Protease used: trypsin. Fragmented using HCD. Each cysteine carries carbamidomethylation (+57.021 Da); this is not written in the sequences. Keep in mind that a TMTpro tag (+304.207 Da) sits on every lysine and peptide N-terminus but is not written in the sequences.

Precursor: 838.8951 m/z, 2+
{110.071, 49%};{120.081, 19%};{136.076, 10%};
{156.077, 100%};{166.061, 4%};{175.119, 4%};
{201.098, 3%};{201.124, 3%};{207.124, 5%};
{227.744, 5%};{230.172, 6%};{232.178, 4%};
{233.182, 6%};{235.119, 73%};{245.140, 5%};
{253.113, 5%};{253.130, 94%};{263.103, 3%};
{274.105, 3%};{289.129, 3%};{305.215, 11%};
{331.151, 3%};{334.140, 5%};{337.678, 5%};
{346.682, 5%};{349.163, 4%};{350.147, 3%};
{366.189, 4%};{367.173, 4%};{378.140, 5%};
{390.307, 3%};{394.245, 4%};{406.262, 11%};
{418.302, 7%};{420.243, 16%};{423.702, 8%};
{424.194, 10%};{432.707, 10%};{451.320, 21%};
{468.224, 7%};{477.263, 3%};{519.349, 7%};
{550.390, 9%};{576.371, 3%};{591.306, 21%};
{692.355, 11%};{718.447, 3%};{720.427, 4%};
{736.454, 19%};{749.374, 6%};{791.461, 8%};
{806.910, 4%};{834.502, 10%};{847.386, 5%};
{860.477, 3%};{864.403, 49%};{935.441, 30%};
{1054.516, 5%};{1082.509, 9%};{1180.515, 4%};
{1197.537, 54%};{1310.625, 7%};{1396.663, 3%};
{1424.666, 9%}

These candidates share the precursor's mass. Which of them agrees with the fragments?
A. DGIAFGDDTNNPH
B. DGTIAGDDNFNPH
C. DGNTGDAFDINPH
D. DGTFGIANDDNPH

(C)

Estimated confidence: almost certain
Ions assigned: 110.071 -> H immonium, 120.081 -> F immonium, 156.077 -> y1, 235.119 -> y2-H2O, 253.130 -> y2, 263.103 -> int FD, 274.105 -> int TGD, 305.215 -> tag ion, 334.140 -> int DAF, 349.163 -> y3-H2O, 350.147 -> y3-NH3, 367.173 -> y3, 420.243 -> b1, 477.263 -> b2, 591.306 -> b3, 692.355 -> b4, 749.374 -> b5, 864.403 -> b6, 935.441 -> b7, 1054.516 -> a8, 1082.509 -> b8, 1180.515 -> b9-NH3, 1197.537 -> b9, 1310.625 -> b10, 1396.663 -> a11, 1424.666 -> b11